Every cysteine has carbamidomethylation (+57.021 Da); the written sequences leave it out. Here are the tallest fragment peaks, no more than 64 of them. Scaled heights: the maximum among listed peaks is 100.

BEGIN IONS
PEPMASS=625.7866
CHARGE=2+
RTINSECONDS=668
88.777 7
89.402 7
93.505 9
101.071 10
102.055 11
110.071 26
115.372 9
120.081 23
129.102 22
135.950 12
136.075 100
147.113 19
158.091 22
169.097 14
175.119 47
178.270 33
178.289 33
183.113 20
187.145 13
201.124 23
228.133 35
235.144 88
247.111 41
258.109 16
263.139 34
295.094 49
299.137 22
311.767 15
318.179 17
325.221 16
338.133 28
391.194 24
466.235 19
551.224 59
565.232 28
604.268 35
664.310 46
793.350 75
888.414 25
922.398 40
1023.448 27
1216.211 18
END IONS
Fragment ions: 175.119 -> y1 | 391.194 -> y3 | 551.224 -> y4 | 664.310 -> y5 | 793.350 -> y6 | 922.398 -> y7 | 1023.448 -> y8 | 228.133 -> b2 | 158.091 -> y1-NH3 | 102.055 -> immonium E
Call: INTEELCSER [99%]
Modified residues: only the fixed ones; Precursor error: -1.8 ppm; Cleavages seen: 7 of 9; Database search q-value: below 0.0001; Neutral mass: 1249.559 Da

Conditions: The sample analysed here came from Homo sapiens. Experimental condition: material: conditioned medium; strain: follower subpopulation. Protease for the digest: trypsin. The mass spectrometer used was Thermo Orbitrap Fusion Lumos Tribrid, with HCD as the fragmentation method.